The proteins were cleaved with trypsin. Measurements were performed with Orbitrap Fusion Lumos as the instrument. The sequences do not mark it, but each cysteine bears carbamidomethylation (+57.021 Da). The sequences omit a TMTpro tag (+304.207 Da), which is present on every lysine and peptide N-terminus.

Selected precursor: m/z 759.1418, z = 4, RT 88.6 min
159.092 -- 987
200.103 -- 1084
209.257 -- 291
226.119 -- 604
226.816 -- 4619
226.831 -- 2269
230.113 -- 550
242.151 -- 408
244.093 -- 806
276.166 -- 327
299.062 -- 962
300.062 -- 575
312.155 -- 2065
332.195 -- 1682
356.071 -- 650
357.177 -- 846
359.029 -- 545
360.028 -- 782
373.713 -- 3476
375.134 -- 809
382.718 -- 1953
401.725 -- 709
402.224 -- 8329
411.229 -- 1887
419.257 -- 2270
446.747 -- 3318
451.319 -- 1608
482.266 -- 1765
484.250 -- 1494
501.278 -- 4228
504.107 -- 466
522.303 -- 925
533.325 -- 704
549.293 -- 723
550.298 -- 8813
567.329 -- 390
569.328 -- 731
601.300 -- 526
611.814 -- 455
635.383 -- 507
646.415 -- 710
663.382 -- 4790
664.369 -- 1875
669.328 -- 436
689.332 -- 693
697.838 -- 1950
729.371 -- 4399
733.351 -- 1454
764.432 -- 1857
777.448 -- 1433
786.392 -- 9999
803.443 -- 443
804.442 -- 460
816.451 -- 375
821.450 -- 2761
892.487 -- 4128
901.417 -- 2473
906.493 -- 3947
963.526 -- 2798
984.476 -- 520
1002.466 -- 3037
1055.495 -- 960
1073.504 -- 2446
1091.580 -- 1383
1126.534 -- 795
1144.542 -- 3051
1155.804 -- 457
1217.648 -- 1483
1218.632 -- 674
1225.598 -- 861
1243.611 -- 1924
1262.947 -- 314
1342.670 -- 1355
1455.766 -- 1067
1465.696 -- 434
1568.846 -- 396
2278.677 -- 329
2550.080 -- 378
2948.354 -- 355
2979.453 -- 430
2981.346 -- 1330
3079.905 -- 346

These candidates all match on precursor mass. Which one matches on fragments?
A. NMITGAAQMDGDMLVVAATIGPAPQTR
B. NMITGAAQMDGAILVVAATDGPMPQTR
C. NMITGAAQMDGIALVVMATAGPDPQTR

B (NMITGAAQMDGAILVVAATDGPMPQTR). How many b and y ions match? 10 for A, 21 for B and 15 for C.

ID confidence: very high
Peaks accounted for: 786.392 is y7 | 550.298 is b2 | 663.382 is b3 | 729.371 is y6 | 501.278 is y4 | 892.487 is b6 | 1144.542 is y11 | 1002.466 is y9 | 963.526 is b7 | 821.450 is b5 | 901.417 is y8 | 1073.504 is y10 | 419.257 is b1 | 1243.611 is y12 | 764.432 is b4 | 484.250 is y4-NH3 | 1091.580 is b8 | 1342.670 is y13 | 200.103 is int AQ | 1455.766 is y14 | 1055.495 is y10-H2O | 522.303 is a2 | 1225.598 is y12-H2O | 357.177 is int DGAI | 375.134 is int QMD | 244.093 is int DGA | 1126.534 is y11-H2O | 226.119 is int PQ | 230.113 is int QT | 635.383 is a3 | 804.442 is b5-H2O iso1 | 803.443 is b5-H2O | 1465.696 is b12 | 242.151 is int GAI | 1568.846 is y15 | 276.166 is y2